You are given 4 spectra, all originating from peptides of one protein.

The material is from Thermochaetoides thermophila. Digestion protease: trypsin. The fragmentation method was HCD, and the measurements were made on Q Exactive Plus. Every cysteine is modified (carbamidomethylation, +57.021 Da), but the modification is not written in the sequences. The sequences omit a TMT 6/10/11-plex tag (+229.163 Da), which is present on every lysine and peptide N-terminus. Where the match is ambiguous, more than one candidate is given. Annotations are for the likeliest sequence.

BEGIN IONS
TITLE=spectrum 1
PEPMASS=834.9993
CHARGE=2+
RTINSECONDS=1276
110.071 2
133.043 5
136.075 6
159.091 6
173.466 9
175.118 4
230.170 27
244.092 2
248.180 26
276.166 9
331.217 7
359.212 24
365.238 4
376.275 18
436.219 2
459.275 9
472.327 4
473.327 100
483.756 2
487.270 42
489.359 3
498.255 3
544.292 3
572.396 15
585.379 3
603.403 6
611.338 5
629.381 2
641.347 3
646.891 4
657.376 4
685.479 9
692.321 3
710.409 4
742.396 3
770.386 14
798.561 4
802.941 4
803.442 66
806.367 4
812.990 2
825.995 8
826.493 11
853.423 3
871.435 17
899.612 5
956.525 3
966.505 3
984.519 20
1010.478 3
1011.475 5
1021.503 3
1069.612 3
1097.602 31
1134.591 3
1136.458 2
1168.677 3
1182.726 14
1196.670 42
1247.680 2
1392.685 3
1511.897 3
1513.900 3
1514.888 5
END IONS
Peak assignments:
376.28  y1 +K
473.33  y2 +P
572.40  y3 +V
685.48  y4 +L
798.56  y5 +I
899.61  y6 +T
1182.73  y9 +PGE
359.21  b1 +E
487.27  b2 +Q
641.35  b4 +PG
770.39  b5 +E
871.44  b6 +T
984.52  b7 +I
1097.60  b8 +L
1196.67  b9 +V
646.89  y10-H2O 2+
853.42  b6-H2O
966.51  b7-H2O
331.22  a1
459.28  a2
742.40  a5
956.53  a7
1069.61  a8
1168.68  a9
826.00  precursor-H2O 2+
826.49  precursor-NH3 2+
498.26  internal-PGETI
611.34  internal-PGETIL
230.17  intact tag
Sequences that fit: {"EQPGETILVPK": "firm"}

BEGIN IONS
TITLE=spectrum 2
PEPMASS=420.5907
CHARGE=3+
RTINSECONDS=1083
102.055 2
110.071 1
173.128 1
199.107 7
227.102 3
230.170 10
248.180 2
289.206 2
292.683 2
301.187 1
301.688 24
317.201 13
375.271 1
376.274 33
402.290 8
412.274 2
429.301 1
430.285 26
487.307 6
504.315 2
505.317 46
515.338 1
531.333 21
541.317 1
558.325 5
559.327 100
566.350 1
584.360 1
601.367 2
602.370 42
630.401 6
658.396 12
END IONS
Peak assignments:
376.27  y1 +K
505.32  y2 +E
602.37  y3 +P
301.69  y3 2+
317.20  b1 +S
430.29  b2 +I
559.33  b3 +E
658.40  b4 +V
487.31  y2-H2O
584.36  y3-H2O
292.68  y3-H2O 2+
412.27  b2-H2O
541.32  b3-H2O
289.21  a1
402.29  a2
531.33  a3
630.40  a4
199.11  internal-PE-CO
227.10  internal-PE
102.06  E immonium
230.17  intact tag
Sequences that fit: {"SIEVPEK": "firm"}

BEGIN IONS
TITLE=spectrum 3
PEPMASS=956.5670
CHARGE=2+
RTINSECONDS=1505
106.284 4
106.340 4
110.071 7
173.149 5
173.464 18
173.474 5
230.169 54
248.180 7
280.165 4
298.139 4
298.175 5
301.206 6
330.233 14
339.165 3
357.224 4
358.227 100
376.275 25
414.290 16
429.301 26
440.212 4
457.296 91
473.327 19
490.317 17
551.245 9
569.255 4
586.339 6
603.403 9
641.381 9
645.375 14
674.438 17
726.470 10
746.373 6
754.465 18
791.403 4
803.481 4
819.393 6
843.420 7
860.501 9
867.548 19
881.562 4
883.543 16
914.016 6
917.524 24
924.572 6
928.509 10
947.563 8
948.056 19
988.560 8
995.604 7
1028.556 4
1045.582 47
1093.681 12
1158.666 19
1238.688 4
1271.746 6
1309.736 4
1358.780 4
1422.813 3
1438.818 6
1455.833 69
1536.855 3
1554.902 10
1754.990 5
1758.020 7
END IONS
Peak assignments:
376.28  y1 +K
490.32  y2 +N
603.40  y3 +L
674.44  y4 +A
803.48  y5 +E
860.50  y6 +G
917.52  y7 +G
988.56  y8 +A
1045.58  y9 +G
1158.67  y10 +I
1271.75  y11 +L
1358.78  y12 +S
1455.83  y13 +P
1554.90  y14 +V
358.23  b1 +Q
457.30  b2 +V
641.38  b4 +PS
754.47  b5 +L
867.55  b6 +I
924.57  b7 +G
995.60  b8 +A
1238.69  b11 +GGE
1309.74  b12 +A
1422.81  b13 +L
1536.86  b14 +N
1028.56  y9-NH3
1438.82  y13-NH3
330.23  a1
429.30  a2
726.47  a5
947.56  precursor-H2O 2+
948.06  precursor-NH3 2+
280.17  internal-PSL-H2O
298.18  internal-PSL
230.17  intact tag
Sequences that fit: {"QVPSLIGAGGEALNK": "firm"}

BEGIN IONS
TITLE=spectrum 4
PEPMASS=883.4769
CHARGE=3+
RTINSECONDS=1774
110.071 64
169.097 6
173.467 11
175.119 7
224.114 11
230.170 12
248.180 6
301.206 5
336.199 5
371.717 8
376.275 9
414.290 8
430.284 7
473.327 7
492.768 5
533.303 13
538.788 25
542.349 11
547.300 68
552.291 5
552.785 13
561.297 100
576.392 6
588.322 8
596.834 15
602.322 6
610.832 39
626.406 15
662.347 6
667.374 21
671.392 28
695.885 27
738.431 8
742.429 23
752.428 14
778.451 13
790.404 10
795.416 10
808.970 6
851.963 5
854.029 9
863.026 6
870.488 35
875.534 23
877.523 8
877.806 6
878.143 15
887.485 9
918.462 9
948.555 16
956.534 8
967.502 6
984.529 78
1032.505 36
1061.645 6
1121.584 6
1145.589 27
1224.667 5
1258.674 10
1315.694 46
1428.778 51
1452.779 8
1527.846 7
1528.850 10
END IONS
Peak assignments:
175.12  y1 +R
533.30  y5
662.35  y6 +E
790.40  y7 +Q
918.46  y8 +Q
1032.51  y9 +N
1145.59  y10 +I
1258.67  y11 +L
1315.69  y12 +G
1428.78  y13 +L
1527.85  y14 +V
301.21  b1 +A
414.29  b2 +L
542.35  b3 +Q
671.39  b4 +E
742.43  b5 +A
870.49  b6 +Q
984.53  b7 +N
1121.58  b8 +H
561.30  b8 2+
610.83  b9 2+ +V
667.37  b10 2+ +L
695.89  b11 2+ +G
752.43  b12 2+ +L
808.97  b13 2+ +I
967.50  b7-NH3
552.29  b8-H2O 2+
552.79  b8-NH3 2+
602.32  b9-NH3 2+
956.53  a7
877.81  precursor-NH3 3+
110.07  H immonium
230.17  intact tag
878.14  precursor-NH3 3+ iso1
1528.85  y14 iso1
Sequences that fit: {"ALQEAQNHVLGLINQQESLASR": "firm"}

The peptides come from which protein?
Putative SCP160 protein (CTHT_0044100, G0S906, Chaetomium thermophilum).

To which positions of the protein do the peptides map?
ALQEAQNHVLGLINQQESLASR (609-630), SIEVPEK (631-637), QVPSLIGAGGEALNK (871-885), EQPGETILVPK (1082-1092).

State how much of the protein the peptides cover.
Covered: 55 of 1279 residues = 4%.